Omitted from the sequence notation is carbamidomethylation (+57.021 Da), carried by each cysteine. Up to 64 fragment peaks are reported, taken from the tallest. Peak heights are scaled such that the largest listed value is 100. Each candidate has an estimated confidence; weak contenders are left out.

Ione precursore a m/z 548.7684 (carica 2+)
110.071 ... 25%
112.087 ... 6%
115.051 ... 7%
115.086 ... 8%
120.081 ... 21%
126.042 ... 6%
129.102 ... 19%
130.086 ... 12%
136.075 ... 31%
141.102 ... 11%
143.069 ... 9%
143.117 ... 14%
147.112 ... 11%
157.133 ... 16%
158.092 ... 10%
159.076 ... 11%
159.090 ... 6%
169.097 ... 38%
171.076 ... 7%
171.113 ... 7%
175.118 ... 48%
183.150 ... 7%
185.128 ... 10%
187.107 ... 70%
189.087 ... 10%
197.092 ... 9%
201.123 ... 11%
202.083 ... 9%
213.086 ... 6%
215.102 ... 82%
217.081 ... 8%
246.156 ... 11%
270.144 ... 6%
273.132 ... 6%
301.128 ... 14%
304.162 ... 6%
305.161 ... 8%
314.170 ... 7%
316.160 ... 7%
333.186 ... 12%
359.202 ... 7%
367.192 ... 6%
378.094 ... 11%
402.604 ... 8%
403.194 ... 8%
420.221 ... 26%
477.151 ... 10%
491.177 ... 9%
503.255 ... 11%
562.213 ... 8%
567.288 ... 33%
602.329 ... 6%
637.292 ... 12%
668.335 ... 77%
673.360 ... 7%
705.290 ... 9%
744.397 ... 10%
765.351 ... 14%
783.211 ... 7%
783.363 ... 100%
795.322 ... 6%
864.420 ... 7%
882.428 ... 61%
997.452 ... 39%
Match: VDVDTFSGTR
Assignment confidence: very strong
PTMs: none
Formula: C46H73N13O18
Monoisotopic mass: 1095.5197 Da
Matched intensity: 60%
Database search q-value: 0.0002
Fragment assignments: 175.118 [y1 +R] | 333.186 [y3 +GT] | 420.221 [y4 +S] | 567.288 [y5 +F] | 668.335 [y6 +T] | 783.363 [y7 +D] | 882.428 [y8 +V] | 997.452 [y9 +D] | 215.102 [b2 +VD] | 314.170 [b3 +V] | 158.092 [y1-NH3] | 316.160 [y3-NH3] | 403.194 [y4-NH3] | 765.351 [y7-H2O] | 864.420 [y8-H2O] | 197.092 [b2-H2O] | 187.107 [a2] | 159.076 [int(GT)] | 189.087 [int(DT-CO)] | 217.081 [int(DT)] | 112.087 [imm(R-NH3)] | 120.081 [imm(F)]

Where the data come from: Protease for the digest: trypsin. MS instrument: Q Exactive | fragmentation: HCD.